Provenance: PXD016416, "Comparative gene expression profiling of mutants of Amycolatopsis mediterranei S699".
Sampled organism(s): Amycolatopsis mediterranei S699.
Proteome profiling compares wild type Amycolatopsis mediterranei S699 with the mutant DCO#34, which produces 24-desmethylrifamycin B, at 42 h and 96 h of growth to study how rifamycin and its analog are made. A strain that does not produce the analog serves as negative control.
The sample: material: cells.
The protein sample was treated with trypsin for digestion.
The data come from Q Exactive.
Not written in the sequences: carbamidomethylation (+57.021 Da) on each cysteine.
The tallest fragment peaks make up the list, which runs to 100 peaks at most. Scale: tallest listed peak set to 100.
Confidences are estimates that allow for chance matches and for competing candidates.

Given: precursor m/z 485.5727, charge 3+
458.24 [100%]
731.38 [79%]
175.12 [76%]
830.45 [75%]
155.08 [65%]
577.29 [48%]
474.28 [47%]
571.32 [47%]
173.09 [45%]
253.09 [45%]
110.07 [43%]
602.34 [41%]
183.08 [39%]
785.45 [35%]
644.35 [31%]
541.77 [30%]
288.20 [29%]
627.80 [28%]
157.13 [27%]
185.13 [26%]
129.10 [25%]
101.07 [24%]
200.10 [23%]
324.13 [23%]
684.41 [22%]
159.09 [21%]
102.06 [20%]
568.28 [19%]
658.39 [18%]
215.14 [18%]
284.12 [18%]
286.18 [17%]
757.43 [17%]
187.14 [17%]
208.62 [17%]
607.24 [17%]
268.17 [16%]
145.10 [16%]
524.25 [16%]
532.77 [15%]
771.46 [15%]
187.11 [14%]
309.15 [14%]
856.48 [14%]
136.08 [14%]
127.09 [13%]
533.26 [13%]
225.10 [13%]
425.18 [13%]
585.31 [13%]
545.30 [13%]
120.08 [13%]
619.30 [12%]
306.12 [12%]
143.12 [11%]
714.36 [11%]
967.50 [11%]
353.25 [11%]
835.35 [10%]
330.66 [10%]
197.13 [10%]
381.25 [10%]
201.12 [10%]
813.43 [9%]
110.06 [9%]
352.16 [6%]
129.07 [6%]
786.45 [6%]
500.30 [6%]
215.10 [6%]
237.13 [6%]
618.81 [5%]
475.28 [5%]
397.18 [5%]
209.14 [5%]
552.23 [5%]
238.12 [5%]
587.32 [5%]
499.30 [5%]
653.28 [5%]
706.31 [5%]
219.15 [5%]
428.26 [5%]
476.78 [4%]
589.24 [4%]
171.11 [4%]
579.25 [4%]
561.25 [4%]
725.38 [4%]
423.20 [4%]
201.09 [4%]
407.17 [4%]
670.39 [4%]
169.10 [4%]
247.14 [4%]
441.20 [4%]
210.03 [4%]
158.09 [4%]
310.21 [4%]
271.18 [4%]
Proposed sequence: EATADHVEQWIR (99%)
Modified residues: none
Calculated monoisotopic mass: 1453.6950 Da
Precursor error: +0.9 ppm
Share of listed intensity explained: 50%
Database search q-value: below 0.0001
Protein: Nucleoside kinase, CMP and AMP kinase (RAM_02180, A0A9R0NQT4)
Species: Amycolatopsis mediterranei
Neutral mass: 1453.696 Da
Residues the ladder does not order: E1-A2, D5-H6
Ion assignments:
ion	m/z
y1	175.12
y2	288.20
y3	474.28
y4	602.34
y5	731.38
y6	830.45
y8(2+)	541.77
y9(2+)	577.29
b2	201.09
y1-NH3	158.09
y2-NH3	271.18
y4-NH3	585.31
y5-NH3	714.36
y6-NH3	813.43
y8-H2O(2+)	532.77
y8-NH3(2+)	533.26
y9-H2O(2+)	568.28
y10-H2O(2+)	618.81
y10-NH3(2+)	619.30
b2-H2O	183.08
b3-H2O	284.12
b6-H2O	607.24
b7-H2O	706.31
b8-H2O	835.35
a1	102.06
a2	173.09
internal HV-CO	209.14
internal DH-CO	225.10
internal HV	237.13
internal DH	253.09
internal ADH	324.13
internal DHV	352.16
internal ADHV	423.20
internal TADH	425.18
immonium Q	101.07
immonium H	110.07
immonium W	159.09
Likely co-fragmented peptide: LATLLPADR (2+, m/z 485.29): b2 185.13, b3 286.18, y4 458.24, y5 571.32, y7 785.45, y8 856.48